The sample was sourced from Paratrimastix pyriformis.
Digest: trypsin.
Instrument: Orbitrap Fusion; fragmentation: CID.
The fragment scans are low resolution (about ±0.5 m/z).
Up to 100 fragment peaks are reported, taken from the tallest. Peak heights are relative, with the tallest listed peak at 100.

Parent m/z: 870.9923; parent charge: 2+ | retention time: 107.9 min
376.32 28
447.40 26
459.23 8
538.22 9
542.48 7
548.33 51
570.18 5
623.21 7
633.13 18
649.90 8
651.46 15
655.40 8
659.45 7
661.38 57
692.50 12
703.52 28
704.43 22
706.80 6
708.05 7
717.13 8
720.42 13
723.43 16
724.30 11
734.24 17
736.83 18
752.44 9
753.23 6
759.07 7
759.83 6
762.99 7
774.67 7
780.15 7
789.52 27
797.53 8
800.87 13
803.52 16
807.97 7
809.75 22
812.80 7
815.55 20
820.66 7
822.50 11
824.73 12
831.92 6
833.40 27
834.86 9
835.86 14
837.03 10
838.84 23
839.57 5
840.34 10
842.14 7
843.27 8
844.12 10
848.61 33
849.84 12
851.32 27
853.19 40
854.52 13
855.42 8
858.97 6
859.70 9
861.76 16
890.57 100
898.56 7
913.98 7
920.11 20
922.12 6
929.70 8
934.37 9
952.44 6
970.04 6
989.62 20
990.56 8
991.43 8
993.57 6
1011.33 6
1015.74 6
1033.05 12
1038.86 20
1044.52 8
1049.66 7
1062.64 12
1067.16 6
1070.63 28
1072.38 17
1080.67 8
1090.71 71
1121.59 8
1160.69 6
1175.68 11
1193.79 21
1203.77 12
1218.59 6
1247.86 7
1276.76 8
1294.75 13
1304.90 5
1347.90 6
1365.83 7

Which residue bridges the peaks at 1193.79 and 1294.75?
The two peaks differ by 100.96; this matches threonine (T), residue mass 101.05.

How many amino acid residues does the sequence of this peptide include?
13 residues long.

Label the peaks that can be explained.
376.32	y1 +K[TMT6plex]
447.40	y2 +A
548.33	y3 +T
661.38	y4 +I
789.52	y5 +Q
890.57	y6 +T
989.62	y7 +V
1090.71	y8 +T
1203.77	y9 +I
1304.90	y10 +T
538.22	b4
651.46	b5 +I
752.44	b6 +T
851.32	b7 +V
952.44	b8 +T
1080.67	b9 +Q
1193.79	b10 +I
1294.75	b11 +T
1365.83	b12 +A
833.40	b7-H2O
1062.64	b9-H2O
1175.68	b10-H2O
1276.76	b11-H2O
990.56	y7 iso1

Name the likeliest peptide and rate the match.
- LC[Carbamidomethyl]YTITVTQITAK[TMT6plex]: 0.99